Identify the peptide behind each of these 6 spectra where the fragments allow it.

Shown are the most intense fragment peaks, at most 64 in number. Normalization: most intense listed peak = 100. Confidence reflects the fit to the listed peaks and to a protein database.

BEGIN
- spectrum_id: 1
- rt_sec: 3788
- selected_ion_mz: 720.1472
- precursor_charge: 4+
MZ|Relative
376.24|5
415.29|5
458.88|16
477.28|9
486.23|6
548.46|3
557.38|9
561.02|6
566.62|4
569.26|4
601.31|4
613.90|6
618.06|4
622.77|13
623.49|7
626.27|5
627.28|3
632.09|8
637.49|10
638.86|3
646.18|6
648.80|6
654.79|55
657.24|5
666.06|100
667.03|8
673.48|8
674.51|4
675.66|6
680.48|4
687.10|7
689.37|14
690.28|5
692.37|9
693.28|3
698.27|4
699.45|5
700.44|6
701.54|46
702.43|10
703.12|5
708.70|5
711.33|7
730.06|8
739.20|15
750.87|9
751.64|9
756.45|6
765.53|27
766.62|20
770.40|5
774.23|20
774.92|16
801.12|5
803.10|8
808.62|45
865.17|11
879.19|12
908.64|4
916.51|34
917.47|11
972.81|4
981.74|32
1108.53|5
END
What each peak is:
y1: 376.24
y6^2+: 458.88
y2: 477.28
b3-NH3: 557.38
b9^2+: 632.09
y7^2+: 637.49
b14^3+: 654.79
y8^2+: 666.06
b10^2+: 689.37
y9^2+: 701.54
b11-H2O^2+: 730.06
b11^2+: 739.20
y10^2+: 750.87
b12-H2O^2+: 765.53
b12^2+: 774.23
b13^2+: 803.10
y11^2+: 808.62
y12^2+: 865.17
y13^2+: 908.64
y6: 916.51
y6 iso1: 917.47
b14^2+: 981.74
Candidate: ESK(tmt)EEETSIDVAGK(tmt)PNEVTK(tmt)
Chance of being right: 99%
Other contenders: none
Monoisotopic mass: 2876.5587 Da | Bonds covered: 10 of 19 | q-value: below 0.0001 | Observed mass: 2876.560 Da

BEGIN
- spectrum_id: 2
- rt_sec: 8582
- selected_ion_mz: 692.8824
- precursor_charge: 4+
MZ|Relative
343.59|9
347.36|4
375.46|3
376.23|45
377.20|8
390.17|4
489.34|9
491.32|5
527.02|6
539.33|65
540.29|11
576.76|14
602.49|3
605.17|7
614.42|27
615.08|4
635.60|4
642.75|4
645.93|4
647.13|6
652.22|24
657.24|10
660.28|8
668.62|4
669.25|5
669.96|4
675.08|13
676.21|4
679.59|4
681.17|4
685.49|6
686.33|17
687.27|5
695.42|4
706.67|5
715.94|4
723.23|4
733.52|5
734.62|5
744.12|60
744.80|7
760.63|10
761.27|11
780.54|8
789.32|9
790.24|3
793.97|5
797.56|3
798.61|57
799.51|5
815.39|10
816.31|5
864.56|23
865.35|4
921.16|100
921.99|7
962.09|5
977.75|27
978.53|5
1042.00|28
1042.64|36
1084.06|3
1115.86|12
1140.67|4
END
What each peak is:
y3^2+: 343.59
y1: 376.23
y1 iso1: 377.20
y2: 539.33
y2 iso1: 540.29
b13^3+: 576.76
b14^3+: 614.42
b15^3+: 652.22
y14^3+: 660.28
y3: 686.33
y3 iso1: 687.27
b17^3+: 744.12
b11^2+: 780.54
b18^3+: 798.61
y4: 815.39
y4 iso1: 816.31
b13^2+: 864.56
b14^2+: 921.16
b15^2+: 977.75
b16^2+: 1042.00
b17^2+: 1115.86
Candidate: FK(tmt)IGDQEFDHLPALLEFYK(tmt)
Chance of being right: 99%
Other contenders: none
Monoisotopic mass: 2767.4991 Da | Bonds covered: 8 of 18 | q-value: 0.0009 | Observed mass: 2767.500 Da

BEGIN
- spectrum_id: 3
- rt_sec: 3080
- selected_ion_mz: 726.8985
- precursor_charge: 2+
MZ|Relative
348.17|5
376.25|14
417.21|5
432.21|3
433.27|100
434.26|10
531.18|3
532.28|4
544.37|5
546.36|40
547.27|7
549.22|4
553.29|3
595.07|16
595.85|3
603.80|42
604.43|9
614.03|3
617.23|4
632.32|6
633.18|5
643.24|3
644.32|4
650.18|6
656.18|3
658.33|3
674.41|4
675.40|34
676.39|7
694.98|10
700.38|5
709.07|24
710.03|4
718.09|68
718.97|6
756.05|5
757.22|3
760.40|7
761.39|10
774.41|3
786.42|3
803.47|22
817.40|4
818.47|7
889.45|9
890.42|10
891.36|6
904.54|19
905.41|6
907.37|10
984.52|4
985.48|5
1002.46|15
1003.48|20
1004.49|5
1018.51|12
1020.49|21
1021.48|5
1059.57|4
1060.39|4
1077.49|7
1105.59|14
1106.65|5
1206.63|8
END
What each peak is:
b3: 348.17
y1: 376.25
b4-H2O: 417.21
y2: 433.27
y2 iso1: 434.26
b5-H2O: 531.18
b5-NH3: 532.28
y3: 546.36
y3 iso1: 547.27
b5: 549.22
y8^2+: 553.29
y9^2+: 603.80
b6-H2O: 632.32
b6: 650.18
y4-NH3: 658.33
y4: 675.40
y4 iso1: 676.39
precursor-H2O^2+: 718.09
b7-H2O: 760.40
b7-NH3: 761.39
y5-NH3: 786.42
y5: 803.47
b8-H2O: 889.45
b8-NH3: 890.42
b8-NH3 iso1: 891.36
y6: 904.54
y6 iso1: 905.41
b8: 907.37
b9-H2O: 1002.46
b9-NH3: 1003.48
b9-NH3 iso1: 1004.49
y7: 1018.51
b9: 1020.49
b9 iso1: 1021.48
b10-H2O: 1059.57
b10: 1077.49
y8: 1105.59
y8 iso1: 1106.65
y9: 1206.63
Candidate: FVTSNTQELGK(tmt)
Chance of being right: 99%
Other contenders: none
Monoisotopic mass: 1451.7823 Da | Bonds covered: 9 of 10 | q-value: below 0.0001 | Observed mass: 1451.782 Da

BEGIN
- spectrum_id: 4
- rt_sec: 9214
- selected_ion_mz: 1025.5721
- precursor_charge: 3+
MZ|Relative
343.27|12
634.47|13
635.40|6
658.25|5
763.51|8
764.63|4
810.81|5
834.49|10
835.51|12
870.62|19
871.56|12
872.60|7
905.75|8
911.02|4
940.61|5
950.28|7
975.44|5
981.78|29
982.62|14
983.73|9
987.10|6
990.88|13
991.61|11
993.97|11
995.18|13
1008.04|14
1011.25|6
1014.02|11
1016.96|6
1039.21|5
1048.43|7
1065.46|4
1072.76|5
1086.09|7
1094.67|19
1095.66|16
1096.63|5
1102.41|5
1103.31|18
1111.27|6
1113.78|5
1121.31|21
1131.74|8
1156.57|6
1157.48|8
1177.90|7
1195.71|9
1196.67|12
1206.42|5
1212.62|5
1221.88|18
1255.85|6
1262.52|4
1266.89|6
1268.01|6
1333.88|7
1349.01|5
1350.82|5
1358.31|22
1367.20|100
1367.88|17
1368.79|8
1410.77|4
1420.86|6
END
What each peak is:
b1: 343.27
y4: 634.47
y4 iso1: 635.40
y5: 763.51
y5 iso1: 764.63
y6: 834.49
b6: 870.62
b17-H2O^2+: 981.78
b17^2+: 990.88
y8: 1094.67
y8 iso1: 1095.66
y9: 1195.71
b10: 1266.89
b10 iso1: 1268.01
b11: 1367.88
b11 iso1: 1368.79
Candidate: (tmt)-IPIGFIPLGETSSLSHTLFAESGNK(tmt) isolated at M+1
Chance of being right: 85%
Other contenders: something else, probability 15%
Monoisotopic mass: 3072.6901 Da | Bonds covered: 9 of 24 | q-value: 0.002 | Observed mass: 3073.694 Da (M+1 peak)

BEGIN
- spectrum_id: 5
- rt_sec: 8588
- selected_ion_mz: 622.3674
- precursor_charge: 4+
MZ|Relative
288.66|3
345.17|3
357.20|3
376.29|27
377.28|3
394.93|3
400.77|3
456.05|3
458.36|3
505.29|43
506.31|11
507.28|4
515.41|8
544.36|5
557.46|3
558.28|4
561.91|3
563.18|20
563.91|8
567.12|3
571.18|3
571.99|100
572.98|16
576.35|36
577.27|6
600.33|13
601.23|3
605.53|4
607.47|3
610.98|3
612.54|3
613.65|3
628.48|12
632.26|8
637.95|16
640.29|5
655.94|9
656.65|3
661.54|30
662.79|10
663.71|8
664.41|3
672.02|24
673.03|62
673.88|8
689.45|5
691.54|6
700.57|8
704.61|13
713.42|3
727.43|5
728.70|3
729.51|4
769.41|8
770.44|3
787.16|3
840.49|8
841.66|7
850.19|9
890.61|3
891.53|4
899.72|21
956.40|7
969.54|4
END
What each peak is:
y1: 376.29
y1 iso1: 377.28
y2: 505.29
y2 iso1: 506.31
b7^2+: 515.41
b8^2+: 571.99
y3: 576.35
y3 iso1: 577.27
b3: 600.33
b3 iso1: 601.23
b9^2+: 628.48
b10^2+: 672.02
y11^2+: 673.03
y4: 689.45
b11^2+: 700.57
b4: 713.42
b14^2+: 850.19
b15^2+: 899.72
Candidate: K(tmt)LELSDNIISGGLEVLAEK(tmt)
Chance of being right: 80%
Other contenders: (tmt)-KLELSDNIISGGLEVLAEK(tmt), probability 15%
The peaks do not settle the modification site.
Observed mass: 2485.440 Da

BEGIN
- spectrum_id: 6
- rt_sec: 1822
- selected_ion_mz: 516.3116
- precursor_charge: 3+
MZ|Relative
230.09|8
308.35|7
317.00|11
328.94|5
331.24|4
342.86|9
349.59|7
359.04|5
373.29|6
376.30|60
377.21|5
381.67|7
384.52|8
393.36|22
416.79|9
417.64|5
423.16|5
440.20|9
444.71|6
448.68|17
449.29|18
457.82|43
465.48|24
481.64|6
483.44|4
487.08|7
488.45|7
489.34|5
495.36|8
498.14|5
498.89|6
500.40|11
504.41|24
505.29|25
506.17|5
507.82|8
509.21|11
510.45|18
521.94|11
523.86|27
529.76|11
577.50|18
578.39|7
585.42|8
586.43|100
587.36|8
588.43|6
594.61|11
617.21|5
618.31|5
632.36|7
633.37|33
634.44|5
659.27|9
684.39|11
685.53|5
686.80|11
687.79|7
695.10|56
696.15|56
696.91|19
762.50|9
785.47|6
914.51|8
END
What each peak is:
b4^2+: 342.86
y1: 376.30
y1 iso1: 377.21
y4^2+: 381.67
b5^2+: 393.36
b6^2+: 457.82
y2: 505.29
y2 iso1: 506.17
precursor-H2O^3+: 510.45
b7^2+: 521.94
y7-H2O^2+: 529.76
b8-H2O^2+: 577.50
b3: 585.42
b8^2+: 586.43
y3: 633.37
y3 iso1: 634.44
b4: 684.39
b4 iso1: 685.53
y4: 762.50
b5: 785.47
b6: 914.51
Candidate: K(tmt)LNVTEQEK(tmt)
Chance of being right: 70%
Other contenders: (tmt)-KLNVTEQEK(tmt), probability 15%; something else, probability 15%
The peaks do not settle the modification site.
Observed mass: 1545.913 Da

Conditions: Species sampled: Homo sapiens. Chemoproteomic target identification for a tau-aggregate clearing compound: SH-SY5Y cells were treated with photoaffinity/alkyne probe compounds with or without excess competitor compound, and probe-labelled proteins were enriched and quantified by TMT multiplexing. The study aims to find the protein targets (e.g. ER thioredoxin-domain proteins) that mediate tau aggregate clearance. Recorded for this sample: strain: SH-SY5Y; material: cell lysate; extract: streptavidin enrichment of probe-labelled proteins. Proteins were cut into peptides with trypsin. Setup: Orbitrap Fusion Lumos, CID. Fragment masses are of low resolution, good to about 0.5 m/z.